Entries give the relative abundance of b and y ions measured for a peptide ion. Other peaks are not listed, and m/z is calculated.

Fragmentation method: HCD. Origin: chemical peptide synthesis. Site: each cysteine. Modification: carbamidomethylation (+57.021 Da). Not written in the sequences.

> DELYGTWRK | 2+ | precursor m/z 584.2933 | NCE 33
147.113 | 167 y1
245.077 | 9999 b2
295.674 | 80 y4++
303.214 | 316 y2
324.185 | 259 y5++
358.161 | 1817 b3
405.716 | 1267 y6++
462.259 | 1196 y7++
489.293 | 659 y3
521.224 | 46 b4
526.780 | 241 y8++
590.341 | 925 y4
647.362 | 7563 y5
679.293 | 21 b6
810.426 | 7231 y6
923.510 | 1916 y7
1021.474 | 65 b8
1052.552 | 22 y8

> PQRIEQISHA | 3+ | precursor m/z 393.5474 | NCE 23
191.614 | 332 b3++
214.119 | 60 y4++
226.119 | 378 b2
227.114 | 1459 y2
248.156 | 246 b4++
278.148 | 67 y5++
312.677 | 1612 b5++
314.146 | 1255 y3
376.706 | 2219 b6++
382.220 | 195 b3
427.230 | 904 y4
433.248 | 1138 b7++
476.764 | 1682 b8++
477.262 | 3073 y8++
495.304 | 163 b4
541.291 | 9999 y9++
545.294 | 388 b9++
555.289 | 711 y5
624.346 | 511 b5
684.331 | 235 y6
752.405 | 794 b6
797.415 | 92 y7
865.489 | 142 b7
952.521 | 200 b8
953.516 | 139 y8

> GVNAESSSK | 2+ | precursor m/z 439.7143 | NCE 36
147.113 | 9999 y1
157.097 | 3269 b2
234.145 | 3729 y2
271.140 | 1079 b3
321.177 | 2972 y3
408.209 | 7163 y4
537.251 | 3251 y5
608.289 | 2685 y6
722.332 | 5006 y7

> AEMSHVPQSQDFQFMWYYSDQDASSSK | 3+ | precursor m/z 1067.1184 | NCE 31
147.113 | 720 y1
201.087 | 1560 b2
234.145 | 1444 y2
321.177 | 2489 y3
408.209 | 3737 y4
479.246 | 3769 y5
556.218 | 6928 b5
655.287 | 9999 b6
679.296 | 1638 b12++
722.332 | 2695 y7
837.358 | 3789 y8
880.398 | 2230 b8
924.391 | 5844 y9
1087.454 | 9638 y10
1250.517 | 7348 y11
1357.584 | 1922 b12
1436.596 | 4145 y12
1567.637 | 1705 y13

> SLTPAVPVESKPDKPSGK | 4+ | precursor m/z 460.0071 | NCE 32
147.113 | 446 y1
194.613 | 254 y4++
201.123 | 3957 b2
204.134 | 323 y2
291.166 | 314 y3
302.171 | 1660 b3
315.178 | 128 y9+++
364.701 | 1310 y7++
388.219 | 2232 y4
399.224 | 81 b4
423.566 | 4377 y12+++
428.748 | 237 y8++
456.589 | 118 y13+++
470.261 | 1217 b5
472.264 | 990 y9++
512.619 | 2009 y15+++
516.314 | 1485 y5
536.785 | 2384 y10++
546.302 | 158 y16+++
555.314 | 66 b11++
569.329 | 289 b6
586.320 | 2335 y11++
631.341 | 361 y6
634.846 | 9999 y12++
684.380 | 1190 y13++
719.899 | 895 y14++
728.394 | 4909 y7
768.425 | 115 y15++
856.489 | 366 y8
943.521 | 797 y9
1072.563 | 764 y10
1171.632 | 161 y11
1268.684 | 215 y12

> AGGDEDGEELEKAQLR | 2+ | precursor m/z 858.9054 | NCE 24
175.119 | 3708 y1
288.203 | 2136 y2
301.114 | 1618 b4
416.262 | 3029 y3
430.157 | 1557 b5
487.299 | 6074 y4
545.184 | 7524 b6
586.817 | 4731 y10++
602.205 | 537 b7
615.394 | 6210 y5
644.331 | 3603 y11++
708.852 | 9721 y12++
731.248 | 2844 b8
744.436 | 4484 y6
766.365 | 1965 y13++
794.876 | 6782 y14++
823.387 | 1765 y15++
857.520 | 4379 y7
860.290 | 2549 b9
973.375 | 1692 b10
986.563 | 5175 y8
1102.417 | 2253 b11
1115.605 | 1344 y9
1172.627 | 9999 y10
1230.512 | 1891 b12
1287.654 | 2729 y11
1301.549 | 1183 b13
1416.697 | 878 y12
1429.608 | 1185 b14
1542.692 | 1442 b15

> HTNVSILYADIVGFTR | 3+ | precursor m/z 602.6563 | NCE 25
383.216 | 2946 b7++
464.748 | 2929 b8++
480.257 | 9511 y4
500.267 | 1550 b9++
557.780 | 1271 b10++
579.325 | 9999 y5
652.341 | 5517 b6
692.409 | 2293 y6
765.425 | 9867 b7
807.436 | 5449 y7
878.473 | 4563 y8
928.489 | 1435 b8
1041.536 | 3354 y9
1114.553 | 6679 b10
1227.637 | 1299 b11

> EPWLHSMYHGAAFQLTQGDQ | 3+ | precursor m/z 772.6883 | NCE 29
147.076 | 9999 y1
227.103 | 1061 b2
262.103 | 2517 y2
319.125 | 1089 y3
413.182 | 531 b3
447.183 | 947 y4
526.266 | 963 b4
548.231 | 790 y5
655.293 | 1459 b11++
690.811 | 1478 b12++
750.357 | 1182 b6
764.346 | 4768 b13++
828.375 | 6469 b14++
884.917 | 2868 b15++
935.441 | 1014 b16++
1380.615 | 794 b12

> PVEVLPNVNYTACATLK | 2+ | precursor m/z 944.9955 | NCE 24
147.113 | 225 y1
197.128 | 1094 b2
260.197 | 112 y2
326.171 | 3662 b3
361.245 | 172 y3
425.239 | 7221 b4
432.282 | 138 y4
538.324 | 5546 b5
592.312 | 460 y5
635.376 | 216 b6
663.349 | 224 y6
676.337 | 1097 y12++
732.879 | 622 y13++
764.397 | 402 y7
846.935 | 149 y15++
848.488 | 277 b8
927.460 | 566 y8
1041.503 | 817 y9
1140.572 | 231 y10
1254.615 | 377 y11
1351.667 | 9999 y12
1464.752 | 1637 y13
1563.820 | 488 y14
1692.863 | 254 y15

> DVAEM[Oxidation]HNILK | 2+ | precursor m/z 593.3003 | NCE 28
147.113 | 4831 y1
215.103 | 4985 b2
260.197 | 3759 y2
286.140 | 2093 b3
373.281 | 682 y3
386.213 | 741 y6++
407.163 | 239 b7++
415.182 | 767 b4
450.734 | 1039 y7++
463.705 | 609 b8++
486.253 | 9999 y8++
487.324 | 1434 y4
535.787 | 1993 y9++
624.383 | 2198 y5
699.277 | 676 b6
771.418 | 2522 y6
813.320 | 2175 b7
900.461 | 2959 y7
926.404 | 3974 b8
971.498 | 5576 y8
1039.488 | 2563 b9

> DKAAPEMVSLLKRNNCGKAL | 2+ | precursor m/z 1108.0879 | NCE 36
244.129 | 3066 b2
315.166 | 5170 b3
386.203 | 6240 b4
612.299 | 788 b6
743.339 | 1139 b7
842.408 | 1583 b8
915.490 | 9999 y16++
932.473 | 3557 y8
942.975 | 922 b17++
951.008 | 3796 y17++
986.527 | 1468 y18++
1007.022 | 1609 b18++
1042.524 | 1865 b10
1042.541 | 1865 b19++
1050.574 | 3227 y19++
1060.568 | 3569 y9
1173.652 | 2900 y10
1286.736 | 1720 y11
1373.768 | 3549 y12
1472.837 | 1640 y13